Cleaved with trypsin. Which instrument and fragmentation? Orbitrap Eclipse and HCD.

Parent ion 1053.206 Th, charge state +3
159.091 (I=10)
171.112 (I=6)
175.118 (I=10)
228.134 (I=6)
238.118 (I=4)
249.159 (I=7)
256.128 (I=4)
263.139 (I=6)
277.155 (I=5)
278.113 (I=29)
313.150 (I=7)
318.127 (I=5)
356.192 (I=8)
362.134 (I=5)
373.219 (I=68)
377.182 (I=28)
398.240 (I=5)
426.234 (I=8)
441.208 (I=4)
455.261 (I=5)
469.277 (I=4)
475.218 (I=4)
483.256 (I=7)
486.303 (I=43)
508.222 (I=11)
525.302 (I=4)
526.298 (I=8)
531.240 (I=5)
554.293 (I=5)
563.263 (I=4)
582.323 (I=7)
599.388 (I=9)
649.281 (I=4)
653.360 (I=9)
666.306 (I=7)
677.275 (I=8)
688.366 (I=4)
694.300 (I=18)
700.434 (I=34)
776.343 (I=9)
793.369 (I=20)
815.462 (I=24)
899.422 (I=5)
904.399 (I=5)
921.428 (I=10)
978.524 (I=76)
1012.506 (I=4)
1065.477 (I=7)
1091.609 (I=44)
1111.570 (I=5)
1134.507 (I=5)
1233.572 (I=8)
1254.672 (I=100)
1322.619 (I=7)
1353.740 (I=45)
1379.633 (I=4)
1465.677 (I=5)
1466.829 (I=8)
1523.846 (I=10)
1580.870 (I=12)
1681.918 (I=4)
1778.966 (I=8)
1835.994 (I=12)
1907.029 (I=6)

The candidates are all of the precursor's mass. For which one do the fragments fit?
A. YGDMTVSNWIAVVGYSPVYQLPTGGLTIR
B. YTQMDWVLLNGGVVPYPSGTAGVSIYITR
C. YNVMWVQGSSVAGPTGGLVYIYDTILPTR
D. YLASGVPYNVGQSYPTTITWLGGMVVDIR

Choice C, YNVMWVQGSSVAGPTGGLVYIYDTILPTR. The b and y ion matches total 1 for A, 1 for B, 26 for C and 3 for D.

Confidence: 99%
Explained peaks: y1 175.118 | y3 373.219 | y4 486.303 | y5 599.388 | y6 700.434 | y7 815.462 | y8 978.524 | y9 1091.609 | y10 1254.672 | y11 1353.740 | y12 1466.829 | y13 1523.846 | y14 1580.870 | y15 1681.918 | y16 1778.966 | y17 1835.994 | y18 1907.029 | b2 278.113 | b3 377.182 | b4 508.222 | b5 694.300 | b6 793.369 | b7 921.428 | b9 1065.477 | b12 1322.619 | b13 1379.633 | y3-NH3 356.192 | y4-NH3 469.277 | b5-NH3 677.275 | b6-NH3 776.343 | b7-NH3 904.399 | b10-H2O 1134.507 | b11-H2O 1233.572 | a5 666.306 | internal VA 171.112 | internal VQ 228.134 | internal GPT-H2O 238.118 | internal YI-CO 249.159 | internal GPT 256.128 | internal VY 263.139 | internal YI 277.155 | internal GPTG 313.150 | internal MW 318.127 | internal PTGGL 426.234 | internal PTGGLV 525.302 | internal NVMW 531.240 | Imm-W 159.091